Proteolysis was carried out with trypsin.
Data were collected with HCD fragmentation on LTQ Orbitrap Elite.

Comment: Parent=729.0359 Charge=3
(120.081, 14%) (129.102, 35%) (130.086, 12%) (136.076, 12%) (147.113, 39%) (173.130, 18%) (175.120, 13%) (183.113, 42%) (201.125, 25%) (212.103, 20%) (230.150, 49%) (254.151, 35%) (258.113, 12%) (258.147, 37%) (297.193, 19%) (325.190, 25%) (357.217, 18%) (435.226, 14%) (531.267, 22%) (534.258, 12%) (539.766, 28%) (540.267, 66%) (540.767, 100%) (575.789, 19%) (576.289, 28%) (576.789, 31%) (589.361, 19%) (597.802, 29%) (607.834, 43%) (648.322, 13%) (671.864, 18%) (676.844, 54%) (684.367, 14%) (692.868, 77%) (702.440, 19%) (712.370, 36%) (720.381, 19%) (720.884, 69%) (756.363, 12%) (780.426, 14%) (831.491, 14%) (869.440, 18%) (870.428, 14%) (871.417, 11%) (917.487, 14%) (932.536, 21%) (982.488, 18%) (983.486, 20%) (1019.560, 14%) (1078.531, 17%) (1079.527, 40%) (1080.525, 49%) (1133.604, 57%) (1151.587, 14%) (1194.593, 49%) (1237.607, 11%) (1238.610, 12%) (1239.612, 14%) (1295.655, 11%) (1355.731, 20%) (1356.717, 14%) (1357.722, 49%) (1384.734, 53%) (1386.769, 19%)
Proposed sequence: (cam)-SLVYAGELTPVQTEHGDGVR
Estimated confidence: 30%
Other candidates: something unlisted 70%
Observed mass: 2184.086 Da
Assigned peaks:
(120.081, 14%)(?) (129.102, 35%)(?) (130.086, 12%)(?) (136.076, 12%)(immonium Y) (147.113, 39%)(?) (173.130, 18%)(?) (175.120, 13%)(y1) (183.113, 42%)(?) (201.125, 25%)(?) (212.103, 20%)(?) (230.150, 49%)(a2) (254.151, 35%)(?) (258.113, 12%)(?) (258.147, 37%)(b2) (297.193, 19%)(?) (325.190, 25%)(internal-PVQ) (357.217, 18%)(b3) (435.226, 14%)(?) (531.267, 22%)(?) (534.258, 12%)(?) (539.766, 28%)(?) (540.267, 66%)(y10-H2O++) (540.767, 100%)(y10-NH3++) (575.789, 19%)(?) (576.289, 28%)(?) (576.789, 31%)(?) (589.361, 19%)(?) (597.802, 29%)(y11++) (607.834, 43%)(?) (648.322, 13%)(y12++) (671.864, 18%)(?) (676.844, 54%)(?) (684.367, 14%)(?) (692.868, 77%)(?) (702.440, 19%)(?) (712.370, 36%)(?) (720.381, 19%)(?) (720.884, 69%)(?) (756.363, 12%)(?) (780.426, 14%)(?) (831.491, 14%)(?) (869.440, 18%)(?) (870.428, 14%)(b16++) (871.417, 11%)(?) (917.487, 14%)(?) (932.536, 21%)(?) (982.488, 18%)(?) (983.486, 20%)(?) (1019.560, 14%)(?) (1078.531, 17%)(?) (1079.527, 40%)(y10-H2O) (1080.525, 49%)(y10-NH3) (1133.604, 57%)(?) (1151.587, 14%)(?) (1194.593, 49%)(y11) (1237.607, 11%)(?) (1238.610, 12%)(?) (1239.612, 14%)(?) (1295.655, 11%)(y12) (1355.731, 20%)(?) (1356.717, 14%)(?) (1357.722, 49%)(?) (1384.734, 53%)(?) (1386.769, 19%)(?)